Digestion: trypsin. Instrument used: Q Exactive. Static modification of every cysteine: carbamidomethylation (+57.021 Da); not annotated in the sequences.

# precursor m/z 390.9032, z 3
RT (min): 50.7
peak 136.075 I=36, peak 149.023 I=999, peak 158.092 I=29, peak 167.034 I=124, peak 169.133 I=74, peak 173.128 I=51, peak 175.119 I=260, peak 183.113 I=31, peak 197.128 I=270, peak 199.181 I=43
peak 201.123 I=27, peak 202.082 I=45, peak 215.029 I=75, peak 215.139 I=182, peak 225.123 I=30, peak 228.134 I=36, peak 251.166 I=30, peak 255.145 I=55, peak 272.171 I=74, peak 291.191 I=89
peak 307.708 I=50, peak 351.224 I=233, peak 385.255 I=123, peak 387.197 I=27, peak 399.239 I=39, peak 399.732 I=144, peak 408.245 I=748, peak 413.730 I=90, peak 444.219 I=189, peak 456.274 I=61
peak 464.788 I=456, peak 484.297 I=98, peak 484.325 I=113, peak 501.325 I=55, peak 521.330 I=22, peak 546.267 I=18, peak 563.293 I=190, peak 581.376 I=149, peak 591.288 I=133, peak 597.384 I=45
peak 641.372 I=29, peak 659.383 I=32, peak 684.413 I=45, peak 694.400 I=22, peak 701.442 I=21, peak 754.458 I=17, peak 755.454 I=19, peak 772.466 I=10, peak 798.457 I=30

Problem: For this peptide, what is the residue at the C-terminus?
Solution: Residue: arginine (R).

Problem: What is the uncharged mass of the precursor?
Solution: Evaluating 3 × (m/z − 1.00728) gives 1169.688 Da.

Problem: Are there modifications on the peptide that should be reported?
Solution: No, nothing to report.

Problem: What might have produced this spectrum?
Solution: ELINSLGLRR
Confidence: near certain

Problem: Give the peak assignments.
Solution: y1 (175.119), y4 (501.325), y4^2 (251.166), y5^2 (307.708), y6 (701.442), y6^2 (351.224), y7^2 (408.245), y8^2 (464.788), y9^2 (521.330), y1-NH3 (158.092), y4-NH3 (484.297), y5-NH3 (597.384), y6-NH3 (684.413), y7-NH3 (798.457), y7-H2O^2 (399.239), y7-NH3^2 (399.732), y8-NH3^2 (456.274), b2-H2O (225.123), a2 (215.139), int. SL-CO (173.128), int. SL-H2O (183.113), int. SL (201.123), int. NS (202.082), int. IN (228.134)

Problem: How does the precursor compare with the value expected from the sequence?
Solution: m/z calculated: 390.9033. Resulting error: -0.2 ppm.

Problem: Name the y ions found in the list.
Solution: y1, y4, y5, y6, y7, y8 and y9.

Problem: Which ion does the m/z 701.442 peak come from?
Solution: m/z: 701.442 | Ion: y6 | Description: the last 6 residues (SLGLRR), charge 1+

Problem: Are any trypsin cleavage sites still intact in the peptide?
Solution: 1 missed: after R9.